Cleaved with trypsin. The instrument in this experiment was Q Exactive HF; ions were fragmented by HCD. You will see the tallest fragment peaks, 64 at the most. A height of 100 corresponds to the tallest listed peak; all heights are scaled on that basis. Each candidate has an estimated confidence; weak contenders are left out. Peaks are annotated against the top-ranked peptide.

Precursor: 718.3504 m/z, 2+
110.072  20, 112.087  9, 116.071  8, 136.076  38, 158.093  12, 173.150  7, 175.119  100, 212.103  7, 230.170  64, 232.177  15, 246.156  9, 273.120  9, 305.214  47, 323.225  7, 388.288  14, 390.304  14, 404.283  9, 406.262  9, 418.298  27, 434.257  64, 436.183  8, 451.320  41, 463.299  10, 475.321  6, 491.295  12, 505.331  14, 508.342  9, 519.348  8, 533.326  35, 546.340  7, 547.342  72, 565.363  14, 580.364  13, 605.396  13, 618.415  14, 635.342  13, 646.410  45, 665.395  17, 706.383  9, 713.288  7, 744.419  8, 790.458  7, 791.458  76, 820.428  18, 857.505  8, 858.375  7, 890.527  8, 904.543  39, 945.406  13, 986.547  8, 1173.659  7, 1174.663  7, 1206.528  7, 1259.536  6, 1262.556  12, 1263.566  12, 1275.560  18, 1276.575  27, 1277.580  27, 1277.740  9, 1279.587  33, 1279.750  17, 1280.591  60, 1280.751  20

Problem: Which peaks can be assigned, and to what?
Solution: 175.119: y(1) | 858.375: y(7) | 945.406: y(8) | 491.295: b(1) | 635.342: b(3) | 706.383: b(4) | 820.428: b(5) | 158.093: y(1)-NH3 | 273.120: y(2)-NH3 | 436.183: y(3)-NH3 | 713.288: y(5)-NH3 | 463.299: a(1) | 112.087: imm(R-NH3) | 136.076: imm(Y) | 305.214: cleaved tag

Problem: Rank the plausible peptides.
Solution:
1. [TMTpro]-WSGANYYDR [high]

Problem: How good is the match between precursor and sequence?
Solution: Against the calculated m/z of 718.3499, the error is +0.7 ppm.